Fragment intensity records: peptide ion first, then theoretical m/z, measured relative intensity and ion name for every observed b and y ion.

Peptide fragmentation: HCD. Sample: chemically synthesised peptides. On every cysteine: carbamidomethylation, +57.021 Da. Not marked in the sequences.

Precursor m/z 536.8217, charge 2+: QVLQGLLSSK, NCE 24
147.113   5 "y1"
228.134   38 "b2"
234.145   12 "y2"
321.177   35 "y3"
341.218   20 "b3"
366.716   17 "y7^2+"
423.258   35 "y8^2+"
434.261   30 "y4"
469.277   4 "b4"
472.792   1 "y9^2+"
526.298   1 "b5"
547.345   8 "y5"
604.366   100 "y6"
639.382   1 "b6"
732.425   47 "y7"
752.466   2 "b7"
845.509   80 "y8"
926.531   1 "b9"
944.578   4 "y9"

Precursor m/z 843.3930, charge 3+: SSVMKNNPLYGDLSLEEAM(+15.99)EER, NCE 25
175.071   8 "b2"
175.119   19 "y1"
274.140   16 "b3"
304.162   14 "y2"
381.184   8 "b7^2+"
405.180   6 "b4"
429.711   41 "b8^2+"
433.204   19 "y3"
486.253   27 "b9^2+"
511.727   10 "y8^2+"
555.243   4 "y9^2+"
567.784   18 "b10^2+"
580.240   31 "y4"
596.295   4 "b11^2+"
611.785   7 "y10^2+"
647.318   5 "b6"
651.277   45 "y5"
653.808   55 "b12^2+"
710.350   13 "b13^2+"
753.867   15 "b14^2+"
761.361   66 "b7"
779.341   15 "y13^2+"
780.319   59 "y6"
810.409   5 "b15^2+"
858.414   4 "b8"
874.930   7 "b16^2+"
884.409   20 "y15^2+"
909.362   100 "y7"
971.498   44 "b9"
1022.446   51 "y8"
1062.499   7 "y18^2+"
1109.478   82 "y9"
1128.020   6 "y19^2+"
1134.561   20 "b10"
1222.562   16 "y10"
1306.610   19 "b12"
1337.589   10 "y11"
1394.610   32 "y12"
1419.694   7 "b13"
1506.726   4 "b14"
1557.674   15 "y13"

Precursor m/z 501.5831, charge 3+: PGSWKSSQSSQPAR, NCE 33
155.081   25 "b2"
172.108   7 "y3^2+"
175.119   29 "y1"
242.114   17 "b3"
343.209   100 "y3"
365.680   5 "b7^2+"
428.193   13 "b4"
429.709   4 "b8^2+"
471.267   26 "y4"
516.741   6 "b10^2+"
538.278   25 "y10^2+"
556.288   7 "b5"
558.299   45 "y5"
631.318   14 "y11^2+"
645.331   78 "y6"
674.834   18 "y12^2+"
703.345   84 "y13^2+"
773.390   17 "y7"
860.422   24 "y8"
947.454   51 "y9"
1075.549   9 "y10"

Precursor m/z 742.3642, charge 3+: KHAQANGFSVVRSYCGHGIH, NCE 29
156.077   100 "y1"
266.161   18 "b2"
269.161   7 "y2"
326.182   14 "y3"
337.198   9 "b3"
463.241   4 "y4"
680.293   4 "y6"
788.378   5 "y14^2+"
845.399   7 "y15^2+"
880.918   14 "y16^2+"
881.926   8 "b16^2+"
944.947   20 "y17^2+"
950.455   12 "b17^2+"
978.966   14 "b18^2+"
980.466   62 "y18^2+"
1035.508   25 "b19^2+"
1048.995   12 "y19^2+"

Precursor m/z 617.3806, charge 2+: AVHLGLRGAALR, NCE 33
171.113   12 "b2"
175.119   100 "y1"
288.203   4 "y2"
308.172   74 "b3"
359.240   3 "y3"
374.235   3 "b7^2+"
407.256   4 "y8^2+"
421.256   18 "b4"
430.277   3 "y4"
463.798   10 "y9^2+"
473.783   9 "b10^2+"
478.277   8 "b5"
487.299   17 "y5"
530.325   7 "b11^2+"
532.328   27 "y10^2+"
581.862   5 "y11^2+"
591.361   7 "b6"
747.462   9 "b7"
813.505   6 "y8"
875.521   3 "b9"
926.589   4 "y9"
946.558   7 "b10"
1059.642   35 "b11"